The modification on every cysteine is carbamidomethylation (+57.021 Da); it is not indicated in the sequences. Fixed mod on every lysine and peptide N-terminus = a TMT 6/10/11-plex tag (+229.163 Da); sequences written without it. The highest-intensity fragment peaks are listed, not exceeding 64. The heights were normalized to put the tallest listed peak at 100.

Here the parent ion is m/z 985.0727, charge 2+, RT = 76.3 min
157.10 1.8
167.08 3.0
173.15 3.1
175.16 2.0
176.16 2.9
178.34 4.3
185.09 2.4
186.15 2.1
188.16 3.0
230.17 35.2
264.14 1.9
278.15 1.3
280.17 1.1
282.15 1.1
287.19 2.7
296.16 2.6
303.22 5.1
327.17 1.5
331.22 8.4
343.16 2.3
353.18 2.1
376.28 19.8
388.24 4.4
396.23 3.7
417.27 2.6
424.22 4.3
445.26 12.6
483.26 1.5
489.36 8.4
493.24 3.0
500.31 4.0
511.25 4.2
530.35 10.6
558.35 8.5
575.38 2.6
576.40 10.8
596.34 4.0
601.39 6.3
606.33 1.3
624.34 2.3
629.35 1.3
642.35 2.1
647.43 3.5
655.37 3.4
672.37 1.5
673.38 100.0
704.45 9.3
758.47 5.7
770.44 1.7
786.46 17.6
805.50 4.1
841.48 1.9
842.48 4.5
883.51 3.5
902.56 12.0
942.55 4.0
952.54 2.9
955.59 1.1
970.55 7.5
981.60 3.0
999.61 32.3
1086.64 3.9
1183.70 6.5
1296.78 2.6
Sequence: TGGLDLPSPPTGASLK
ID confidence: near certain, 99%
Alternative assignments: none close
Chemical formula: C82[13C]8H151N19[15N]2O27
Precursor mass error: +0.6 ppm
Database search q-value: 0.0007
Measured neutral mass: 1968.131 Da
Residues whose order the peaks leave open: none
Fragment assignments: 157.10 is internal-PS-CO, 167.08 is internal-PS-H2O, 185.09 is internal-PS, 230.17 is tag ion, 264.14 is internal-PSP-H2O, 278.15 is internal-PPT-H2O, 282.15 is internal-PSP, 296.16 is internal-PPT, 303.22 is a1, 327.17 is internal-PTGA, 331.22 is b1, 343.16 is internal-GGLD, 353.18 is internal-PPTG, 376.28 is y1, 388.24 is b2, 417.27 is a3, 424.22 is internal-PPTGA, 445.26 is b3, 489.36 is y2, 500.31 is y8++, 511.25 is internal-PPTGAS, 530.35 is a4, 558.35 is b4, 576.40 is y3, 647.43 is y4, 655.37 is b5-H2O, 673.38 is b5, 704.45 is y5, 758.47 is a6, 786.46 is b6, 805.50 is y6, 883.51 is b7, 902.56 is y7, 942.55 is a8, 952.54 is b8-H2O, 970.55 is b8, 981.60 is y8-H2O, 999.61 is y8, 1086.64 is y9, 1183.70 is y10, 1296.78 is y11

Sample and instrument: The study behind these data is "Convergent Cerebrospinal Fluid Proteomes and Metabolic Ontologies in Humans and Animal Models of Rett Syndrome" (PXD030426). The study covers Homo sapiens and Rattus norvegicus. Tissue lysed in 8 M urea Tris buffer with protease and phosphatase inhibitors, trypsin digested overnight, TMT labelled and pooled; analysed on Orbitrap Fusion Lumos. Digestion protease: trypsin. Instrument and fragmentation method: Orbitrap Fusion Lumos, HCD.